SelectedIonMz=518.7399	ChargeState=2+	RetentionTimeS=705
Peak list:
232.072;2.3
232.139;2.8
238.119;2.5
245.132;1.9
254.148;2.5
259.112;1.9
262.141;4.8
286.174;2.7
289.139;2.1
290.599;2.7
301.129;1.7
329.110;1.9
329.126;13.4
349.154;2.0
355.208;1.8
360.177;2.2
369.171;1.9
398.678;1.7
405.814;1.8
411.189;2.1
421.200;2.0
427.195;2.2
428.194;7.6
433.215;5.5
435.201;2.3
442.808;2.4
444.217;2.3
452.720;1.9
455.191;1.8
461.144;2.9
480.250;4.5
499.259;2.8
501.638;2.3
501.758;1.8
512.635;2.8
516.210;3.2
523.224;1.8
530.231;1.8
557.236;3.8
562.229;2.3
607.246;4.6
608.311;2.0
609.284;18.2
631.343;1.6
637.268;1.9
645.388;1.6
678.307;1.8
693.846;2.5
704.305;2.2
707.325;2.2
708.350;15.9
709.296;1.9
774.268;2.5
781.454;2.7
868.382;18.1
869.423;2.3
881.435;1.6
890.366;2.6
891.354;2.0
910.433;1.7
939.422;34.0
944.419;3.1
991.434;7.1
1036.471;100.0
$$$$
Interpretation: PAC[Carbamidomethyl]VEFADK
Probability correct: 99%
Other candidates: none in contention
Formula: C45H69N11O15S
Calculated mass: 1035.4695 Da
Error: -4.1 ppm
Explained intensity: 65%
Cleavages seen: 8 of 8
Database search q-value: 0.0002
Observed mass: 1035.465 Da
Termini: one end was not made by the enzyme
Order taken from the database: none
Fragment ions:
262.141	y2
301.129	a3
329.126	b3
428.194	b4
480.250	y4
557.236	b5
609.284	y5
704.305	b6
708.350	y6
868.382	y7
890.366	b8
939.422	y8
1036.471	prec

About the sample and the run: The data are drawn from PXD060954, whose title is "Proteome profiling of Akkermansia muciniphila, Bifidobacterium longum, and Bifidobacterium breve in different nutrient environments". Taxonomy: Akkermansia muciniphila ATCC BAA-835. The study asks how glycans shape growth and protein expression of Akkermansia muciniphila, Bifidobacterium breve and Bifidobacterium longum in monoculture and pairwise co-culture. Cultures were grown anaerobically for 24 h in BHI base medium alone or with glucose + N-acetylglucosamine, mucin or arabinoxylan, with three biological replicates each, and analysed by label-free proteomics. Sample details: strain: ATCC BAA-835; treatment: monoculture; medium: BHI base medium; material: cell pellet; time: 24 h. The digestion used trypsin. Recorded on timsTOF Pro.